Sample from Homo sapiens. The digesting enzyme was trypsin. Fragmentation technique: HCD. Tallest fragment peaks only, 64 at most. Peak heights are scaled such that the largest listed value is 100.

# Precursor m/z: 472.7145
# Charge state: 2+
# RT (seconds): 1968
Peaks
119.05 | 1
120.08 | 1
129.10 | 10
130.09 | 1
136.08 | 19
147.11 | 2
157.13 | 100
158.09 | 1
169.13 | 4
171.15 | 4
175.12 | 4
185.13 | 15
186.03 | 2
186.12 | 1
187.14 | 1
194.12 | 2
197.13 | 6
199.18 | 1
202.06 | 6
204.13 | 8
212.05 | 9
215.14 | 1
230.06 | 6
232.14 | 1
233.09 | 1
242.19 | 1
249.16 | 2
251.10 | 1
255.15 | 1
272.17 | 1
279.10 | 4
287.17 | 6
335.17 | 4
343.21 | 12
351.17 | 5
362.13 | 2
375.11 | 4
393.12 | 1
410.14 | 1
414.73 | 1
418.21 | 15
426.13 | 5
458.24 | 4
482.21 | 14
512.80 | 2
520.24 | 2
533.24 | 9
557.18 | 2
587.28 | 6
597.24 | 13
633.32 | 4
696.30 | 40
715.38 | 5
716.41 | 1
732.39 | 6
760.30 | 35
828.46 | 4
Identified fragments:
ion	m/z
y1 +K	147.11
y2 +G	204.13
y3 +M[Oxidation]	351.17
y4 +M	482.21
y5 +D	597.24
y6 +Y	760.30
b2 +AI	185.13
y1-H2O	129.10
y1-NH3	130.09
y2-H2O	186.12
y3-CH4SO	287.17
y4-CH4SO	418.21
y4-NH3++	233.09
y5-CH4SO	533.24
y6-CH4SO	696.30
a2	157.13
internal-YD-CO	251.10
internal-YD	279.10
internal-YDM	410.14
Imm-Y	136.08
Peptide: AIYDMM[Oxidation]GK
Confidence: 50%
Alternatives: AIYDM[Oxidation]MGK (confidence 50%)